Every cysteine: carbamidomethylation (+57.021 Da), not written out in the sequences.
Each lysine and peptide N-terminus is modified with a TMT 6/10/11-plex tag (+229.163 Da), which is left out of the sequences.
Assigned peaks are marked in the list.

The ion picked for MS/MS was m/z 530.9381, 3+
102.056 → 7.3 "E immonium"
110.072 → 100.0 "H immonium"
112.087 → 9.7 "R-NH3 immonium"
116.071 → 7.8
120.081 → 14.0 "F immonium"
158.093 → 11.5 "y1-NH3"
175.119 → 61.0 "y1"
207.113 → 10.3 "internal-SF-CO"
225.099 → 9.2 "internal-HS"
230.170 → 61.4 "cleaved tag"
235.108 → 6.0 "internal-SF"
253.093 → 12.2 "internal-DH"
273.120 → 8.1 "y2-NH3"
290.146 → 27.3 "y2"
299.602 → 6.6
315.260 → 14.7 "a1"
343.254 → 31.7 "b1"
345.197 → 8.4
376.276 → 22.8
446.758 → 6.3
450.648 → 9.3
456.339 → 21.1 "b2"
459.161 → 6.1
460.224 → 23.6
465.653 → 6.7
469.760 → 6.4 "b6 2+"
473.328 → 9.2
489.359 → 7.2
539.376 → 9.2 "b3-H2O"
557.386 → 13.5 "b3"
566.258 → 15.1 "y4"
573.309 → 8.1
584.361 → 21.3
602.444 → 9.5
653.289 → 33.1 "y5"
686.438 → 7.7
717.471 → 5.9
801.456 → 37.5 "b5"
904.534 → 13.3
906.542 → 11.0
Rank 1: ILTEDHSFEDR (near certain, 99%)
Modifications: only the fixed ones; Theoretical neutral mass: 1589.7888 Da; Mass error: +2.3 ppm; Share of listed intensity explained: 73%; Bonds covered: 8 of 10; Taxon: Mus musculus

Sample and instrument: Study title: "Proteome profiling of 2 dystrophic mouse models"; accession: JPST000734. Sampled organism(s): Mus musculus. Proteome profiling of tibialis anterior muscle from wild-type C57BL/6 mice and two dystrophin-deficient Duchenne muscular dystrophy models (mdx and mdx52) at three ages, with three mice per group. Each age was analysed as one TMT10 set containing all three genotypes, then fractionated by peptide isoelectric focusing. Digestion: trypsin. Acquired on Q Exactive with HCD.